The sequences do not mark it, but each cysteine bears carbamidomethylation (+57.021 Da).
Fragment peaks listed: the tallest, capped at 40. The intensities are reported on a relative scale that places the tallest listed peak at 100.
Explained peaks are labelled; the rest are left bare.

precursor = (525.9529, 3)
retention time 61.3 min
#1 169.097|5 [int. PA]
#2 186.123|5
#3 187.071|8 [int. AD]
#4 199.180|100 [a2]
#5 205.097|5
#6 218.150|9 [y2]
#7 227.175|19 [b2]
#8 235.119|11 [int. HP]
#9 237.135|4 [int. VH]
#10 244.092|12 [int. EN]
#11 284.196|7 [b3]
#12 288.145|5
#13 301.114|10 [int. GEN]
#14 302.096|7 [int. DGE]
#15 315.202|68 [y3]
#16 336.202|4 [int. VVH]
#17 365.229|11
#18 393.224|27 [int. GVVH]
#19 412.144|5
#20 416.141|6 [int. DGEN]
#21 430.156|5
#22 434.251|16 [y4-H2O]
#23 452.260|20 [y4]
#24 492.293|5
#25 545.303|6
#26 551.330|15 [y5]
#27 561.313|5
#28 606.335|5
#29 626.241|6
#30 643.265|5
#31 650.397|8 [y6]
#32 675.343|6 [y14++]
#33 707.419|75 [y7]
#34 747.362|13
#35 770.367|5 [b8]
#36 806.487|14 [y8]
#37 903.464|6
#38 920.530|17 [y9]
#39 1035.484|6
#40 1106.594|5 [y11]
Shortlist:
- LIGADGENVGVVHPAK | high
Elemental formula: C69H114N20O22
Precursor mass error: -3.0 ppm
Matched intensity: 84%
Bonds covered: 11 of 15
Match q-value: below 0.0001
From protein: Translation initiation factor IF-3 (infC, Q5LQ58)
Residues: 29-44
Organism: Ruegeria pomeroyi
Observed mass: 1574.837 Da
Stretches of unproven order: A4-D5, G6-E7, A15-K16

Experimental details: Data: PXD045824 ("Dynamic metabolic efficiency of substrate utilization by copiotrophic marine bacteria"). The study covers Alteromonas macleodii and Ruegeria pomeroyi DSS-3. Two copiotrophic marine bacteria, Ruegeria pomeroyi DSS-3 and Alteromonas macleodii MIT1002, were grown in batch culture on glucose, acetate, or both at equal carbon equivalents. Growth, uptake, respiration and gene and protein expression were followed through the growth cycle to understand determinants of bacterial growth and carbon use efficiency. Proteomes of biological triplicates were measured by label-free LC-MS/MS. Recorded for this sample: strain: DSS-3; material: cells; medium: acetate. The protease used was trypsin. Measurements were performed with Orbitrap Fusion as the instrument.